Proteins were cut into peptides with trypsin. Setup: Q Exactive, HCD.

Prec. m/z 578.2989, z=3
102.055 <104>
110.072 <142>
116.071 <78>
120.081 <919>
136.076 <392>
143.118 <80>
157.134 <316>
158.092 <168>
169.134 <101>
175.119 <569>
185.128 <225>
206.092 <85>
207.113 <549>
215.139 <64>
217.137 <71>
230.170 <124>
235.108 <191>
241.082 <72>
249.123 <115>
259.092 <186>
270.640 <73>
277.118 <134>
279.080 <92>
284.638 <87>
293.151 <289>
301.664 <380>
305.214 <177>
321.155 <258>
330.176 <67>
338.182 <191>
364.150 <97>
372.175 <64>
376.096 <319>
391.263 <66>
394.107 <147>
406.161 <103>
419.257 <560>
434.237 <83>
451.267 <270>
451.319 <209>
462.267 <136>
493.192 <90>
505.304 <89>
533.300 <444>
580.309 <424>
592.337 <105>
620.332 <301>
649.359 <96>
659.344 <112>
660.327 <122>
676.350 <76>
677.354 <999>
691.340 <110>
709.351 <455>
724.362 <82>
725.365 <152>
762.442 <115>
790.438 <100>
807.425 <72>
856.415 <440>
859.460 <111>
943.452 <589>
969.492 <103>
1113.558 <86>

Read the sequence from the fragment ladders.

With a charge of 3+, the precursor at m/z 578.2989 amounts to 1731.875 Da as a neutral molecule.

The y series is read from the C-terminus and starts from water plus a proton (19.018):
y1 175.119: +156.101 = R
y2 338.182: +163.063 = Y
y3 451.267: +113.085 = L/I
y4 580.309: +129.042 = E
y5 709.351: +129.042 = E
y6 856.415: +147.064 = F
y7 943.452: +87.037 = S
y9 1113.558: +170.106 = a gap (could be A + V, or G + L/I, in either order)
Final y -> MH+: 619.32 = a gap (could be E + W, after taking off the terminal +304.21, in either order)

Series: b; read from: N-terminus; start: a proton (1.007):
b1 419.257: +418.250 = N with the terminal +304.21
b2 533.300: +114.043 = N
b3 620.332: +87.032 = S
b4 677.354: +57.022 = G
b5 790.438: +113.084 = L/I

With a calculated mass of 1731.875 Da, (tmtpro)-NNSGLSFEELYR is the matched peptide. Note that the steps do not separate L from I.

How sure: 99%
Marked peaks: [(677.354, "b4"), (120.081, "imm F"), (943.452, "y7"), (175.119, "y1"), (419.257, "b1"), (207.113, "SF-CO internal"), (709.351, "y5"), (533.300, "b2"), (856.415, "y6"), (580.309, "y4"), (136.076, "imm Y"), (620.332, "b3"), (451.267, "y3"), (321.155, "y2-NH3"), (235.108, "SF internal"), (338.182, "y2"), (259.092, "EE internal"), (305.214, "intact tag"), (158.092, "y1-NH3"), (277.118, "FE internal"), (660.327, "b4-NH3"), (249.123, "FE-CO internal"), (762.442, "a5"), (659.344, "b4-H2O"), (859.460, "b6-H2O"), (691.340, "y5-H2O"), (592.337, "a3"), (102.055, "imm E"), (406.161, "FEE internal"), (790.438, "b5"), (364.150, "SFE internal"), (649.359, "a4"), (493.192, "SFEE internal"), (505.304, "a2"), (1113.558, "y9"), (434.237, "y3-NH3"), (241.082, "EE-H2O internal"), (391.263, "a1"), (372.175, "EEL internal")]